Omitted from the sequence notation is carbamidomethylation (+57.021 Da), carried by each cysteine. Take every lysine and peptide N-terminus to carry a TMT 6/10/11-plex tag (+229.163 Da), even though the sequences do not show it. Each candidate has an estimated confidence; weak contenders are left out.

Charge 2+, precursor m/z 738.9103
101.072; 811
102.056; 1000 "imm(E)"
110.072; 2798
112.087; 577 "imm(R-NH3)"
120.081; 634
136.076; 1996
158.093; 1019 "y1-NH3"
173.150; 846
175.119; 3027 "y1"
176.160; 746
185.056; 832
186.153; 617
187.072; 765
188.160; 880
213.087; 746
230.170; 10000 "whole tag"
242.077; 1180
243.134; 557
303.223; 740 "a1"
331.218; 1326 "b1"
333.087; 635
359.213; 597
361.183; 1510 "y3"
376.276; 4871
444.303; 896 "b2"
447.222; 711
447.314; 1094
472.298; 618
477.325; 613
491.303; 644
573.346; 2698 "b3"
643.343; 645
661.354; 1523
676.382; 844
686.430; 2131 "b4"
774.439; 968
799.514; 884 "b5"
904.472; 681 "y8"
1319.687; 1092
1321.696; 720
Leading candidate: TLELISTEGER
Match confidence: very strong
Competing matches: n/a
Modified residues: only the fixed ones
Error: +1.8 ppm
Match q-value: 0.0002
Measured neutral mass: 1475.806 Da

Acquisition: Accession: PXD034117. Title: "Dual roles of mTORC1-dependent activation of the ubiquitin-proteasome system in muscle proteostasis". Taxonomy: Mus musculus. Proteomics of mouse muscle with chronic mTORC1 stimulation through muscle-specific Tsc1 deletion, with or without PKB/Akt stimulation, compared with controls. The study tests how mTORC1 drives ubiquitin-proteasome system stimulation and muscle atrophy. Gastrocnemius or tibialis anterior lysed in SDC, trypsin digested, TMT 10-plex labeled, high-pH fractionated into 12 fractions; nanoLC (EASY-nLC 1000, C18, 90 min gradient) on Q Exactive HF, HCD. Sample details: material: skeletal muscle. Protease: trypsin. Source instrument: Q Exactive HF.